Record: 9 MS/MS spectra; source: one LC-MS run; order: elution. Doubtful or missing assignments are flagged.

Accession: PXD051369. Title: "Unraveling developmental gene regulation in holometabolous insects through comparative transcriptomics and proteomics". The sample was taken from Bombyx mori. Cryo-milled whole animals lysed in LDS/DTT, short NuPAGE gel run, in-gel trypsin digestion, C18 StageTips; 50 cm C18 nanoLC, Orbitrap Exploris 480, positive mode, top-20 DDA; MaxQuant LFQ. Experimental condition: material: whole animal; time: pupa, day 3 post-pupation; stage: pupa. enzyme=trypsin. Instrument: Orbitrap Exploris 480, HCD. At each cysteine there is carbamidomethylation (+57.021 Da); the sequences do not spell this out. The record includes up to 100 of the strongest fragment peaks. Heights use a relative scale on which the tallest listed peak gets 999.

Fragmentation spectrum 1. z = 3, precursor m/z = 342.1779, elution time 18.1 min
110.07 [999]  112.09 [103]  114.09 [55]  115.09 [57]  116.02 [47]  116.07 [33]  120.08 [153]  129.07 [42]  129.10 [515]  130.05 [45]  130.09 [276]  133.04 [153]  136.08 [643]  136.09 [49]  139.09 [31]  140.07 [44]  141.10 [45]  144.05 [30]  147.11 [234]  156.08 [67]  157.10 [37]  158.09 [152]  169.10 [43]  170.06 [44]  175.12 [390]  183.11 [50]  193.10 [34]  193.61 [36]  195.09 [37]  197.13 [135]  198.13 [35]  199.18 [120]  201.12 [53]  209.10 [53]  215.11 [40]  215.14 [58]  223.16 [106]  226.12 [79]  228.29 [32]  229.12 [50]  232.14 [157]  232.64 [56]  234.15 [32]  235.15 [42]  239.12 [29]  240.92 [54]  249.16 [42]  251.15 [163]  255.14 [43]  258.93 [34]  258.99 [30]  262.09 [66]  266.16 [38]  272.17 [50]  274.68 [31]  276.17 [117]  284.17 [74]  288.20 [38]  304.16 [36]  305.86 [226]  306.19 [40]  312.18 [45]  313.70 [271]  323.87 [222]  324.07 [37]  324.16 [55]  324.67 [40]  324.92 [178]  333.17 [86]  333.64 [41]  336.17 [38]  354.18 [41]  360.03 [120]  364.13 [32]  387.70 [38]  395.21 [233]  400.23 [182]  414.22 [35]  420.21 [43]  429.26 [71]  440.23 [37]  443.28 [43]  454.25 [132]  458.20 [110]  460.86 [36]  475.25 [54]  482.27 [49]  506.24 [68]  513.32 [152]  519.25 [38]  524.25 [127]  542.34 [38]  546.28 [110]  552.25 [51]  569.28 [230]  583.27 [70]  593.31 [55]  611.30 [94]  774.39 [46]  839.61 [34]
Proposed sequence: unassigned

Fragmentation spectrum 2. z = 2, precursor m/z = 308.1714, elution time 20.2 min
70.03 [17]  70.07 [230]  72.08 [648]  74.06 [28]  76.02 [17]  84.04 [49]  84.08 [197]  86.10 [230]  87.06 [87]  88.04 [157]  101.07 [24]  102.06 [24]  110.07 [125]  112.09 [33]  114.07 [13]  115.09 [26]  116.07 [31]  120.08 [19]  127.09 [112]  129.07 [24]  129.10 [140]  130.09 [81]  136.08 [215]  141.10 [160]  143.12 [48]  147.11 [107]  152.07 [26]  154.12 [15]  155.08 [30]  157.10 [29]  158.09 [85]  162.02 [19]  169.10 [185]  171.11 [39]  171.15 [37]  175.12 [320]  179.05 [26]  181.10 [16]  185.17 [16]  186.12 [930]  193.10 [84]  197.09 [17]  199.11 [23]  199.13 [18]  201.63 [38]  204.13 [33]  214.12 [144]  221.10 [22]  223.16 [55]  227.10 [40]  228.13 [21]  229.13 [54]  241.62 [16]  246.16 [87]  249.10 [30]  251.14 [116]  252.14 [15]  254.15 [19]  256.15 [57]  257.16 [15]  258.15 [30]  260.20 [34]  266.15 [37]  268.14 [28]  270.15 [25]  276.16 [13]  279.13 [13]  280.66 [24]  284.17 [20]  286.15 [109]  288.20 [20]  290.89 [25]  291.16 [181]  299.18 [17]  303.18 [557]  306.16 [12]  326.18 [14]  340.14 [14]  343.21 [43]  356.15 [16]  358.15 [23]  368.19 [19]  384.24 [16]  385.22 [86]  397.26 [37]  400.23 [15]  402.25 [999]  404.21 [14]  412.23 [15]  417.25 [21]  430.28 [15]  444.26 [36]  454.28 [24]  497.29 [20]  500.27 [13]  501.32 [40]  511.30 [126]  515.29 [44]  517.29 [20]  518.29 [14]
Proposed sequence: unknown

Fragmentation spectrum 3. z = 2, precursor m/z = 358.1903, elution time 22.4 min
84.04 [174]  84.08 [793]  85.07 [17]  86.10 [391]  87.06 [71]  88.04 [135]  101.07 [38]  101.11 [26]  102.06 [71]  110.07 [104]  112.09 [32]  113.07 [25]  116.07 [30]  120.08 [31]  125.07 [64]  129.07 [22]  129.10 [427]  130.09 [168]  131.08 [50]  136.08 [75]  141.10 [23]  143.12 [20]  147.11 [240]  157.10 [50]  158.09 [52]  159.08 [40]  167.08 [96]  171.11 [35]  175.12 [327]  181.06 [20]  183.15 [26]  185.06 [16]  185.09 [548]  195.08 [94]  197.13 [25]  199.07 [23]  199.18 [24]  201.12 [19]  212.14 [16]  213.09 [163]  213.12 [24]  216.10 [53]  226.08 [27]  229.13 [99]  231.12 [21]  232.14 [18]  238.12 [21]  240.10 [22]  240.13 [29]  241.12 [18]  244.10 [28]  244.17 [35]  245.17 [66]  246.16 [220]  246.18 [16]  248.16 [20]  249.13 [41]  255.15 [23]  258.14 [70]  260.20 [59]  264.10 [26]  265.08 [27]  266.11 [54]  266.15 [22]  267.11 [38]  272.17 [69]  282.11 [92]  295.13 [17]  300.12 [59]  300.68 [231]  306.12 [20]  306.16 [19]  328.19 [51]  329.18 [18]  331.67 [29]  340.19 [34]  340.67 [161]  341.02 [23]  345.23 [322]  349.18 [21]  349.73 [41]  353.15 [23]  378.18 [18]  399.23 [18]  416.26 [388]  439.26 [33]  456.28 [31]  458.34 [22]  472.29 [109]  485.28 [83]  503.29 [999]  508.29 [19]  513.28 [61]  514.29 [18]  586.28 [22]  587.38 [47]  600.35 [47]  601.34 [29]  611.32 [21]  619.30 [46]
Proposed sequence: DPSAVAR (prob. 0.95)
Intensity explained: 48%; Bond coverage: 6 of 6; Stretches of unproven order: none
Annotated peaks: 503.29 is y5, 185.09 is a2, 416.26 is y4, 175.12 is y1, 345.23 is y3, 300.68 is y6++, 246.16 is y2, 213.09 is b2, 88.04 is a1, 229.13 is y2-NH3, 195.08 is b2-H2O, 282.11 is b3-H2O, 485.28 is y5-H2O, 258.14 is int SAV, 300.12 is b3, 158.09 is y1-NH3, 328.19 is y3-NH3, 131.08 is int SA-CO, 600.35 is y6, 159.08 is int SA, 171.11 is int AV, 112.09 is imm R-NH3, 240.13 is int SAV-H2O, 353.15 is b4-H2O, 349.18 is p-H2O++, 143.12 is int AV-CO, 329.18 is int SAVA, 399.23 is y4-NH3

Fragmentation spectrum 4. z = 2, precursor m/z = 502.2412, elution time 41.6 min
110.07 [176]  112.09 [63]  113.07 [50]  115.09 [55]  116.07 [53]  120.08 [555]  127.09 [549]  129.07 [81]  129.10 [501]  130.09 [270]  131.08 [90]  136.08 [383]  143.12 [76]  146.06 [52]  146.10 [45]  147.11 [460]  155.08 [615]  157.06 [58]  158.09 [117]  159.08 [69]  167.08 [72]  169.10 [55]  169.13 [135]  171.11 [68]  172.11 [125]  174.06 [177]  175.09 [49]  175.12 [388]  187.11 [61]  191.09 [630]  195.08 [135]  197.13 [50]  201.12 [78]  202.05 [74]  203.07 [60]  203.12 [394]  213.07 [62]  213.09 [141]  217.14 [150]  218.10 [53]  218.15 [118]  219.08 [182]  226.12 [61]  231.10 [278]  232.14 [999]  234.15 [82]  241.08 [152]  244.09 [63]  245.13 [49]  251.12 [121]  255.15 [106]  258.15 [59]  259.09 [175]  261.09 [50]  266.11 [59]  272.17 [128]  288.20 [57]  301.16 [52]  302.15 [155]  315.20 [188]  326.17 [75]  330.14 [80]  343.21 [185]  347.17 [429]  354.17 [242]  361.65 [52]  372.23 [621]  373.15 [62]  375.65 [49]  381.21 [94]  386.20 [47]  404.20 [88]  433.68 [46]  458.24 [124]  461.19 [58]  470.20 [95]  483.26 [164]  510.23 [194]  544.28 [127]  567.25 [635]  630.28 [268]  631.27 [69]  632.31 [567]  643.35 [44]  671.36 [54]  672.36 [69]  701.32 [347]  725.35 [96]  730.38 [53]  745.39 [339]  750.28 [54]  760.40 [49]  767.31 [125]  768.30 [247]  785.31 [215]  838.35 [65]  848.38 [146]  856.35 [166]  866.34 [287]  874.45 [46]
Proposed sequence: EELMEGPAK (prob. 0.95)
Intensity explained: 25%; Bond coverage: 6 of 8; Stretches of unproven order: M4-E5
Annotated peaks: 372.23 is y4, 632.31 is y6, 129.10 is y1-H2O, 147.11 is y1, 745.39 is y7, 231.10 is a2, 130.09 is y1-NH3, 354.17 is b3-H2O, 315.20 is y3, 259.09 is b2, 483.26 is y5-H2O, 241.08 is b2-H2O, 218.15 is y2, 201.12 is y2-NH3, 226.12 is int GPA

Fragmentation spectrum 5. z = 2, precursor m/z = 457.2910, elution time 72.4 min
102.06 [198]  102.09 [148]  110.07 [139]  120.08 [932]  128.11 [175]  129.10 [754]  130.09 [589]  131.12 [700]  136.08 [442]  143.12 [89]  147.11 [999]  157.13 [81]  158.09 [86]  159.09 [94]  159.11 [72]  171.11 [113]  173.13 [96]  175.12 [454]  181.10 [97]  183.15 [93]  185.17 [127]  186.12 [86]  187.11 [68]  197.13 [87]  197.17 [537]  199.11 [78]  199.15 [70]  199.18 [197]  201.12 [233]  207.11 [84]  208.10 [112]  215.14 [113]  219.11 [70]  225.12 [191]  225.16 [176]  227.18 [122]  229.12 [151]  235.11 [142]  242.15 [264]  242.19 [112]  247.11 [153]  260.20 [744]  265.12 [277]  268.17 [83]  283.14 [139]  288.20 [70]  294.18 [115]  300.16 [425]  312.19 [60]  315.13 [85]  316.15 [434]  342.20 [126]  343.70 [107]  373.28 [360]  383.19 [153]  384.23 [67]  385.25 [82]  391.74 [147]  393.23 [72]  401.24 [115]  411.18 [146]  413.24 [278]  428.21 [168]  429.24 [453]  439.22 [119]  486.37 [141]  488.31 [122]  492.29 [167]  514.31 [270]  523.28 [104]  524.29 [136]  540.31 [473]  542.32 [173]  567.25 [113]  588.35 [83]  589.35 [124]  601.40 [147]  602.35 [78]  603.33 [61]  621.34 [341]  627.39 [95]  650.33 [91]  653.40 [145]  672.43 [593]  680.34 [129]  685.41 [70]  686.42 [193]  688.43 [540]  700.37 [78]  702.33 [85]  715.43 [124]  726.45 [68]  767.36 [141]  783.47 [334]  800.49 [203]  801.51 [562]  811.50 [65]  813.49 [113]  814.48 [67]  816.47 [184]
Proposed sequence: LQADIILK (prob. 0.99)
Intensity explained: 33%; Bond coverage: 7 of 7; Stretches of unproven order: none
Annotated peaks: 147.11 is y1, 129.10 is y1-H2O, 260.20 is y2, 672.43 is y6, 130.09 is y1-NH3, 300.16 is int ADI, 373.28 is y3, 783.47 is y7-NH3, 413.24 is int ADII, 242.15 is b2, 800.49 is y7, 225.12 is b2-NH3, 428.21 is b4, 391.74 is y7-H2O++, 601.40 is y5, 486.37 is y4, 342.20 is int DII, 242.19 is y2-H2O, 523.28 is b5-H2O, 315.13 is int QAD

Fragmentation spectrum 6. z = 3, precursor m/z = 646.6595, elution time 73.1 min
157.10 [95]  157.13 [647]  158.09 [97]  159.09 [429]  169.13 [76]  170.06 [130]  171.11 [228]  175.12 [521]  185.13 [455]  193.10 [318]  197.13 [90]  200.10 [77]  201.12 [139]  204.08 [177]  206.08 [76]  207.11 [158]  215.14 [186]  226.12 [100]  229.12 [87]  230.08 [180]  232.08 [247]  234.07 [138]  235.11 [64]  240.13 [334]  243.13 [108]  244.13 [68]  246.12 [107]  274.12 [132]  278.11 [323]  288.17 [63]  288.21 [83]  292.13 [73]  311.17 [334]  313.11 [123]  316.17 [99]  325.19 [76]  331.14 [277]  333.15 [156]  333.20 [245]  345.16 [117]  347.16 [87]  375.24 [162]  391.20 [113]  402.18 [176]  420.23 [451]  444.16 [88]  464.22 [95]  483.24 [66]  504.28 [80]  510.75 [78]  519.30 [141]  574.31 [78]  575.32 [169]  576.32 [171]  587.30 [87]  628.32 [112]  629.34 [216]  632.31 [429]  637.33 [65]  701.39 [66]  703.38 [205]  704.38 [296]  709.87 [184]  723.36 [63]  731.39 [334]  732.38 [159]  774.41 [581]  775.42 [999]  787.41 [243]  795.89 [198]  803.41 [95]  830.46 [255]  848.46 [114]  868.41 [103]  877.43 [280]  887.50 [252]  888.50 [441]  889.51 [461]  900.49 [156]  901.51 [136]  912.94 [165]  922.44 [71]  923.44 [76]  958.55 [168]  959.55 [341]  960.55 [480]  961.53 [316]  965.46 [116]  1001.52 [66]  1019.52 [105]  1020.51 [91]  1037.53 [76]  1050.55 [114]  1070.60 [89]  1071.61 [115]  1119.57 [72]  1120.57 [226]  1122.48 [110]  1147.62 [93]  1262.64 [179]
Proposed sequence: unknown

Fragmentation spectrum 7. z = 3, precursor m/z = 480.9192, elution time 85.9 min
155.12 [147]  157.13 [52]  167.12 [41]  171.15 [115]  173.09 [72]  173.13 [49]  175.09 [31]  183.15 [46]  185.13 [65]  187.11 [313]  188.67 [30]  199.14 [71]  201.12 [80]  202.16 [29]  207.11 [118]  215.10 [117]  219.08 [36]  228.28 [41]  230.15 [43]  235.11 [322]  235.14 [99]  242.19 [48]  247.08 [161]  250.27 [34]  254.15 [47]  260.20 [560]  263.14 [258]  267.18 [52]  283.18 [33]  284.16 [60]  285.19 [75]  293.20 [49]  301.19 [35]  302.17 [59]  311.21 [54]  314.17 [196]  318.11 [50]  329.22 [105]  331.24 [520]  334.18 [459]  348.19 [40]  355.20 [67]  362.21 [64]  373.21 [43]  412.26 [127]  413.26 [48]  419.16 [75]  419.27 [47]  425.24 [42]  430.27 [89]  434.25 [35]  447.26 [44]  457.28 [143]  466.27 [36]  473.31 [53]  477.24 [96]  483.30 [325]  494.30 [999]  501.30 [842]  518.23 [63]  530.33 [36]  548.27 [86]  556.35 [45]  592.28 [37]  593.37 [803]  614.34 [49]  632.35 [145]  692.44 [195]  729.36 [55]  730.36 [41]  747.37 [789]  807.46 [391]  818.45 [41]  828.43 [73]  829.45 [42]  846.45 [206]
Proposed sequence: no reliable match
Seems to contain ions of: KTVTAMDVVYALK, charge 3, m/z 480.27; its peaks: 230.15 is b2, 260.20 is y2, 329.22 is b3, 331.24 is y3, 494.30 is y4, 501.30 is b5, 593.37 is y5, 632.35 is b6, 692.44 is y6, 747.37 is b7, 807.46 is y7

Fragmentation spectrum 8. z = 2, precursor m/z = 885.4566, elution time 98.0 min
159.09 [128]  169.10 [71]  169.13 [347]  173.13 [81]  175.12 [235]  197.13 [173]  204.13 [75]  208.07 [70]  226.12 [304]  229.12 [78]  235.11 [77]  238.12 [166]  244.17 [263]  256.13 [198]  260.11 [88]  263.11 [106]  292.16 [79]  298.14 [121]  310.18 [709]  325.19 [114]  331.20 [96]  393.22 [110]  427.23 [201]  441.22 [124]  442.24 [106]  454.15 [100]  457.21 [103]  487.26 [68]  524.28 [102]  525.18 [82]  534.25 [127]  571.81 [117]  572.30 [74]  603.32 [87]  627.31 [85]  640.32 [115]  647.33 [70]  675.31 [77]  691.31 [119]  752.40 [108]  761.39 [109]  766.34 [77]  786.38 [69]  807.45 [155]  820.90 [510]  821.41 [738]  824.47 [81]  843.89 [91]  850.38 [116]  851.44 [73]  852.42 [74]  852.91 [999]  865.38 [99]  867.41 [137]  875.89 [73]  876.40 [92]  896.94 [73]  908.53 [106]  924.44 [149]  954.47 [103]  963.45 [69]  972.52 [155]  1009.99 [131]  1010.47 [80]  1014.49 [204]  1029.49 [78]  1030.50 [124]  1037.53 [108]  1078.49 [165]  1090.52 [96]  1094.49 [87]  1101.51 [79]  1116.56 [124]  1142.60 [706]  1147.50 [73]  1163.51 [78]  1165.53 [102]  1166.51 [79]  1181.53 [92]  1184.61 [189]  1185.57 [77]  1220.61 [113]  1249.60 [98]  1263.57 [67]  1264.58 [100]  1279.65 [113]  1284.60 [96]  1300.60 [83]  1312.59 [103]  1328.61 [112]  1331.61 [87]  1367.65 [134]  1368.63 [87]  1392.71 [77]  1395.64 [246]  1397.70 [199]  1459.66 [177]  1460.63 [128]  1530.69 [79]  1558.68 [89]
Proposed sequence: ATTVGGVFLYNITDNGK (prob. 0.90)
Intensity explained: 8%; Bond coverage: 8 of 16; Stretches of unproven order: A1-V4, G5-V7, T13-N15, G16-K17
Annotated peaks: 1397.70 is y13, 256.13 is b3-H2O, 1184.61 is y10, 924.44 is y8, 534.25 is y5, 761.39 is y7, 1037.53 is y9, 204.13 is y2, 647.33 is y6

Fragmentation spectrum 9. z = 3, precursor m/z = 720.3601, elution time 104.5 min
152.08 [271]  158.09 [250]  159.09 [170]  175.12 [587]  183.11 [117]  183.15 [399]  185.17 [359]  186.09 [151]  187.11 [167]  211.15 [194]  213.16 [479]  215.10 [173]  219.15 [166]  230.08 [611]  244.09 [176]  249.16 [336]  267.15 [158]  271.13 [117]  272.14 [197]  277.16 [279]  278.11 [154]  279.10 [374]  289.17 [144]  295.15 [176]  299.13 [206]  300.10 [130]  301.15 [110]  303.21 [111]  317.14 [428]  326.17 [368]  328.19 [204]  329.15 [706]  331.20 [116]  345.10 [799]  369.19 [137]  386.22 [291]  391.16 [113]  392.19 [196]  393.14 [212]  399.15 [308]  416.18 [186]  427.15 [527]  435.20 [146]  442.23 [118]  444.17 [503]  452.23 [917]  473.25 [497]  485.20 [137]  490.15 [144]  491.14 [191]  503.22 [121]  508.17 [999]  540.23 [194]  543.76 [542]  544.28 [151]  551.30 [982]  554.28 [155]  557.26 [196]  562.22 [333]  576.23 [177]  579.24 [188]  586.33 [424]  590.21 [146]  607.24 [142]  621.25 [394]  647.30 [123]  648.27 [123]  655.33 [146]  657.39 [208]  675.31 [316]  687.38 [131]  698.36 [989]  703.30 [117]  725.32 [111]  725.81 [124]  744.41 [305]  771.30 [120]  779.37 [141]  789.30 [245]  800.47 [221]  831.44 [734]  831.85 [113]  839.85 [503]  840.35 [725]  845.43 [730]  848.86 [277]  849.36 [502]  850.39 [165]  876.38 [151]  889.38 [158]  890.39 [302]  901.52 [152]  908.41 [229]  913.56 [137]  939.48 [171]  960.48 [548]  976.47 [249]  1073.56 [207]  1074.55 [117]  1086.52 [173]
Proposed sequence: no reliable match